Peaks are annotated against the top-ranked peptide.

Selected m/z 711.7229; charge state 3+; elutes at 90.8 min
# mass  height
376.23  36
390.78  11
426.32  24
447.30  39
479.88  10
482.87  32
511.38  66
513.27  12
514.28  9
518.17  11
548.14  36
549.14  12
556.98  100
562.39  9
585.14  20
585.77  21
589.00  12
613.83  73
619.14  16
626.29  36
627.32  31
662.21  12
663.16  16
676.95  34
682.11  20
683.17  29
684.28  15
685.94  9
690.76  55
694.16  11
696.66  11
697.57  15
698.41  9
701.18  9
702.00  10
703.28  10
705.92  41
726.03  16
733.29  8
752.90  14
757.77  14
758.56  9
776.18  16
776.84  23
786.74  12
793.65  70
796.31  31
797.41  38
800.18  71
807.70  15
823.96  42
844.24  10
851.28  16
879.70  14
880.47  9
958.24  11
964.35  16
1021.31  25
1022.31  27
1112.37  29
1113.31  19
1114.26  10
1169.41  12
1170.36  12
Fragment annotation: y4 = 548.14, y5 +A = 619.14, y8 +PEL = 958.24, y10 +PG = 1112.37, y10^2 = 556.98, y11 +G = 1169.41, y11^2 = 585.14, y13^2 +AL = 676.95, y14^2 +P = 726.03, b3 +(tmt)-APD = 513.27, b5 +GL = 683.17, b7 +PA = 851.28, b8 +L = 964.35, b9 +G = 1021.31, b9^2 = 511.38, b13^2 = 701.18, b14^2 +L = 757.77, b15^2 +A = 793.65, y7-17 = 844.24, precursor-18^3 = 705.92, y4 13C = 549.14, b5 13C = 684.28, y10 13C = 1113.31
Possible peptides:
- (tmt)-APDGLPALGPGPELAPFER, probability 99%
PTMs: a TMT 6/10/11-plex tag on the N-terminus
Formula: C95[13C]4H154N23[15N]O28
Mass error: -0.0 ppm
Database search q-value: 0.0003
From protein: Glycoprotein endo-alpha-1,2-mannosidase-like protein (Maneal, Q6P1J0)
Residues: 31-49
Taxon: Mus musculus
Measured neutral mass: 2132.147 Da

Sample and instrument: Sample organism: Mus musculus. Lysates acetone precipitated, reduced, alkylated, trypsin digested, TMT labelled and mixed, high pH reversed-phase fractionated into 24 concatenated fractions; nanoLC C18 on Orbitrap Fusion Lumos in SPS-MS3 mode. The protein sample was treated with trypsin for digestion. Frag. method: CID. Fragment m/z values are accurate only to about 0.5.